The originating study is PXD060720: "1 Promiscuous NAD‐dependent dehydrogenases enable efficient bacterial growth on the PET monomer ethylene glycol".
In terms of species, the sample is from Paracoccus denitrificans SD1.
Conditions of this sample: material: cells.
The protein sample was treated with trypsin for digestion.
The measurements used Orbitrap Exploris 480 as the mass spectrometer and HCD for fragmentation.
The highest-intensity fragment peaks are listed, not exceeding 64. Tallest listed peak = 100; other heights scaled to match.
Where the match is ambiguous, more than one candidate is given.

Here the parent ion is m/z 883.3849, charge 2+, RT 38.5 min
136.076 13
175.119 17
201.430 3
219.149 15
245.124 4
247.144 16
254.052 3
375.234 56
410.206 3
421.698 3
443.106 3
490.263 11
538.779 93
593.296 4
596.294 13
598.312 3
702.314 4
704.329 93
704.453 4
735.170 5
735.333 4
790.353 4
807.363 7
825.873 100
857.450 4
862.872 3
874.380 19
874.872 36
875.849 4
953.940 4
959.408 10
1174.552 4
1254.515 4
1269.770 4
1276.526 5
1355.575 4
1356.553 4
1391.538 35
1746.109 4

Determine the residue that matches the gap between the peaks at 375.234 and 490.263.
Subtraction gives 115.029, which matches the residue mass of aspartate (D) (115.027).

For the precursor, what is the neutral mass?
Evaluating 2 × (m/z − 1.00728) gives 1764.755 Da.

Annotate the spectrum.
ion	m/z
y1	175.119
y3	375.234
y4	490.263
y7	807.363
y9(2+)	538.779
y10(2+)	596.294
y12(2+)	704.329
y14(2+)	790.353
y15(2+)	825.873
b9	959.408
b13	1391.538
y2-NH3	245.124
y10-NH3	1174.552
p-H2O(2+)	874.380
p-NH3(2+)	874.872

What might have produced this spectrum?
DAGDSEDLRGMEDISR
Probability: 0.99

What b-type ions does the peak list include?
b9 and b13.

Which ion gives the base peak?
That's y15(2+) at m/z 825.873, in other words the last 15 residues (AGDSEDLRGMEDISR), charge 2+.

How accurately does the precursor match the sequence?
Taking 883.3865 as the calculated m/z, the error equals -1.8 ppm.